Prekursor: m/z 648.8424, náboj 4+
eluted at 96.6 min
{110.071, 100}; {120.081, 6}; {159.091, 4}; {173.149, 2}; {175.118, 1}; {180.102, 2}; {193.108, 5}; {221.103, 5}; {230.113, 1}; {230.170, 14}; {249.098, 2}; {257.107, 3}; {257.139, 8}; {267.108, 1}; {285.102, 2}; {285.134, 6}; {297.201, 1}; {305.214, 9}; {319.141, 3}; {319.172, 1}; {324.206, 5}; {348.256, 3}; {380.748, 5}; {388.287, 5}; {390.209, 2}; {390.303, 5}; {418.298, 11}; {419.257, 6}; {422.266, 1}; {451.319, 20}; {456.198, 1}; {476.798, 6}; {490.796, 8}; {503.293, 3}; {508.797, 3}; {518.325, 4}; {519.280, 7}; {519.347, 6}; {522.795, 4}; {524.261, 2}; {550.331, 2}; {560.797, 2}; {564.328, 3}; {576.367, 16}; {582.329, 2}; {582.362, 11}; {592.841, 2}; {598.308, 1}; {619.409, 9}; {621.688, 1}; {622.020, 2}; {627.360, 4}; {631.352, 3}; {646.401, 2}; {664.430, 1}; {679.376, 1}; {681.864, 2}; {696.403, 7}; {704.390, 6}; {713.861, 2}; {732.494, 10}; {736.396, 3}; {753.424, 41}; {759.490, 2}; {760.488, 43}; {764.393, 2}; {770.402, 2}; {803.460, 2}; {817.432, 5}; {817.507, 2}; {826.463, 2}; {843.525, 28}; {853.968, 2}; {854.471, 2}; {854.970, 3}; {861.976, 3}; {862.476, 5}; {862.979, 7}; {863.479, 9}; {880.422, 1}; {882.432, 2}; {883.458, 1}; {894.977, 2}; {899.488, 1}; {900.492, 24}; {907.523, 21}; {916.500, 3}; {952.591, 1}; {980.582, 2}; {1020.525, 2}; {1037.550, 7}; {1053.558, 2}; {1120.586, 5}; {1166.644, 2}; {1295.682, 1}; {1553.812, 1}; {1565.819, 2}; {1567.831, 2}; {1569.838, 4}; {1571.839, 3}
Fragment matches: 110.071 is Imm-H, 159.091 is Imm-W, 175.118 is y1, 305.214 is intact tag, 319.172 is y3, 390.209 is y4, 419.257 is b1, 503.293 is y5, 518.325 is b2, 631.352 is y6, 704.390 is b4, 713.861 is b10++, 770.402 is b11++, 803.460 is b5, 817.432 is y7, 916.500 is y8, 1053.558 is y9, 1166.644 is y10, 1295.682 is y11
ID: (tmtpro)-NVEGVEEVHELHVWQLAGSR, 0.99
Chemical formula: C108[13C]7H179N31[15N]2O35 | Mass error: -0.5 ppm | Intensity explained: 25%
Probable co-eluting peptide: (tmtpro)-LTGAIM(ox)HFGNMK(tmtpro) (3+, m/z 648.69): 451.319 is y1, 519.347 is b2, 576.367 is b3, 582.362 is y2, 696.403 is y3, 753.424 is y4, 760.488 is b5, 900.492 is y5, 907.523 is b6, 1037.550 is y6

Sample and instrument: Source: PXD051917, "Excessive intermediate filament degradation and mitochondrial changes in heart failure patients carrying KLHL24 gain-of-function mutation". The sample was prepared from Homo sapiens. The proteins were cleaved with trypsin. Instrument: Orbitrap Exploris 480, HCD.